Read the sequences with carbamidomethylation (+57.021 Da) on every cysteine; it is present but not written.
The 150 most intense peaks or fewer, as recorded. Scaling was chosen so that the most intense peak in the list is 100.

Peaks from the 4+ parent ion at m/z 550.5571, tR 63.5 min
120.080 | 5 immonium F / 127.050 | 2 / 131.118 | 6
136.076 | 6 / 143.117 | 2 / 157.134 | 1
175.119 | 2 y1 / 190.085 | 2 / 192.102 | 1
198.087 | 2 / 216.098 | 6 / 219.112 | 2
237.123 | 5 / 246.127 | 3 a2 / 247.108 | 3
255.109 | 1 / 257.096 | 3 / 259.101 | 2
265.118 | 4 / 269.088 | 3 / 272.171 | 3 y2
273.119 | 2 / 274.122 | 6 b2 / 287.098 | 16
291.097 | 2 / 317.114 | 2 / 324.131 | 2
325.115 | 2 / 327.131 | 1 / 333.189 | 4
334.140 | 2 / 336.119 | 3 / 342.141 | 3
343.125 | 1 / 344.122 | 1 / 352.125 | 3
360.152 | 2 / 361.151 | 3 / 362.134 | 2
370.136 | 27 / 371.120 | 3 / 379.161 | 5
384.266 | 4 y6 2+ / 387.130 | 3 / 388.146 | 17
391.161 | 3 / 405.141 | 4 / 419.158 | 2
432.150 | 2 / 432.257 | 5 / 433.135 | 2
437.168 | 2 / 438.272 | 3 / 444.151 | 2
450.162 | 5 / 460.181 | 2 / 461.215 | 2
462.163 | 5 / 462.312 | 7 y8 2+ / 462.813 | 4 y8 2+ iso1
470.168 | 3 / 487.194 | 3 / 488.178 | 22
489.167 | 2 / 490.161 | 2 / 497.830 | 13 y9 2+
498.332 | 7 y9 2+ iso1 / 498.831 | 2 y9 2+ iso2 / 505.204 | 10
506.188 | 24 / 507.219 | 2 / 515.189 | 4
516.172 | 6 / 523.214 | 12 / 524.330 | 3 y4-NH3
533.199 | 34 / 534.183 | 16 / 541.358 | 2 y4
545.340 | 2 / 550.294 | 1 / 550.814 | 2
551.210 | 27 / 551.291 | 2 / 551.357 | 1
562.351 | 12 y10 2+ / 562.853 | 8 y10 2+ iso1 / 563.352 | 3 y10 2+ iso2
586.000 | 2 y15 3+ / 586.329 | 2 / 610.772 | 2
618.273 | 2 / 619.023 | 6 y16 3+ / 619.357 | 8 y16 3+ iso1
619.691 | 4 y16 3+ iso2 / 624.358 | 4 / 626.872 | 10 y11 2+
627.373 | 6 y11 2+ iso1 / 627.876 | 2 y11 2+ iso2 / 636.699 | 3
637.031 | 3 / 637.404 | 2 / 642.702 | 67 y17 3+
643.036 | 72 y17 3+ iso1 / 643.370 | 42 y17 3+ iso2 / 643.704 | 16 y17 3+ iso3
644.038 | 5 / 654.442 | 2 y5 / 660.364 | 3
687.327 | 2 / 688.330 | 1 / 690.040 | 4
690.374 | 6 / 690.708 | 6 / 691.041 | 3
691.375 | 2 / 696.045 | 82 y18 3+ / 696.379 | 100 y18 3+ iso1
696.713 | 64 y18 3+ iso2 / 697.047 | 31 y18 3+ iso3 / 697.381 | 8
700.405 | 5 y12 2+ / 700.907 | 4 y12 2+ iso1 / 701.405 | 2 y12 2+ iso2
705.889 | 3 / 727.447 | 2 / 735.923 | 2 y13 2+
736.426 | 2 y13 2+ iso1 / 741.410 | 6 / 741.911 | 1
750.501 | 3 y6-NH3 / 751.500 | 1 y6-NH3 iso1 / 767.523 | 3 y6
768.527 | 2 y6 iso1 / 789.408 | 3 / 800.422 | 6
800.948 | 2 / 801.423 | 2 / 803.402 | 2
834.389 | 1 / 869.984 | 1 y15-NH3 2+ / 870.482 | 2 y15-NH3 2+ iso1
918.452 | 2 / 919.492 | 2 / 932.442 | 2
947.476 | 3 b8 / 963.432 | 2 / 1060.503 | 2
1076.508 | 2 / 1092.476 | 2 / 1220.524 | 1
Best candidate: ICAVREAFEEAGVLLLRPR
Confidence in the match: confident, 99%
Elemental formula: C97H163N29O27S
Calculated monoisotopic mass: 2198.1994 Da
Error: -0.0 ppm
Explained intensity: 57%
Bond coverage: 15 of 18
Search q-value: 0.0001
Protein match: Acyl-coenzyme A diphosphatase NUDT19 (NUDT19, A8MXV4)
Location: 126-144
Precursor neutral mass: 2198.199 Da
Residues whose order the peaks leave open: R5-E6, G12-V13, L16-R17

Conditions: Organism(s): Homo sapiens. The sample: strain: HAP1; material: cells; genotype: ADO knockout, transfected with JUNB-FLAG plasmid; health: chronic myelogenous leukemia derived cell line; treatment: non-targeting control siRNA; dose: 25 nM siRNA; medium: IMDM; extract: JUNB-FLAG immunoprecipitation (Flag-Trap), Arg-C digest. Fragmentation: HCD; instrument: Orbitrap Eclipse.